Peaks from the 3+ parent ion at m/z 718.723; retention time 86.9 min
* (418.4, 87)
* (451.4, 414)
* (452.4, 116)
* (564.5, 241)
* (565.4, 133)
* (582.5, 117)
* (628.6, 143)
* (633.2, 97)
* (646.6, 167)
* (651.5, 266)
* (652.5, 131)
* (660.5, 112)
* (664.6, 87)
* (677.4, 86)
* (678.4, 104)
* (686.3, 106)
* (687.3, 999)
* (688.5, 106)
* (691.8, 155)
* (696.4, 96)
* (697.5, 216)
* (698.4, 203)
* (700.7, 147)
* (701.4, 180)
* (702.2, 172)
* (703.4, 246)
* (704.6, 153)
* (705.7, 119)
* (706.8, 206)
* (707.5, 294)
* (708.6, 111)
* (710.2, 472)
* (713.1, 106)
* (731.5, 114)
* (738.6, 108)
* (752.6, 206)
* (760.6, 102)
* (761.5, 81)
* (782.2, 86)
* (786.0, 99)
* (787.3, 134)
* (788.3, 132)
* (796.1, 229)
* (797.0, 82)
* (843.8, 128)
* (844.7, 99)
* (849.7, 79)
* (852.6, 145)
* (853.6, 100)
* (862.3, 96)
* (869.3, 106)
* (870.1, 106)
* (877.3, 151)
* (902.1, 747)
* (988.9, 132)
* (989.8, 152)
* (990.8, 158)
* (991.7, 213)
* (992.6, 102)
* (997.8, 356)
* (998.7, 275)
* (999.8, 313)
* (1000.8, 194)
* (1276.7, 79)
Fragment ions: {"y1+": 451.4, "y2+": 564.5, "y3+": 651.5, "y7++": 582.5, "y12++": 869.3, "b1+": 418.4, "b3+": 660.5, "b4+": 731.5, "b6+": 991.7, "b10++": 752.6, "b11++": 796.1, "b12++": 852.6, "y1+ isotope": 452.4, "y3+ isotope": 652.5, "b6+ isotope": 992.6}
Possible peptides:
1) [TMTpro]-LLEAMETC[Carbamidomethyl]NHSLK[TMTpro]: firm, 99%
Modified residues: a TMTpro tag on the N-terminus, carbamidomethylation on C8 and a TMTpro tag on K13 | Molecular formula: C80[13C]14H158N20[15N]4O28S2 | Calculated mass: 2153.1470 Da | Intensity explained: 23% | Bonds covered: 7 of 12 | Species: Rattus norvegicus | Stretches of unproven order: L2-E3, M5-E6, T7-H10

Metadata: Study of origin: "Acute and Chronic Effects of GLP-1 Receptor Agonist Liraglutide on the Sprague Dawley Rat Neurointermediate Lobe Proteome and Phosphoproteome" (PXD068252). The sample comes from Rattus norvegicus. Conditions of this sample: material: neurointermediate lobe of pituitary; strain: Sprague Dawley; fraction: 10. Proteins were proteolysed with trypsin. Recorded with CID fragmentation (instrument: Orbitrap Fusion Lumos). Expect fragment mass errors of up to 0.5 m/z.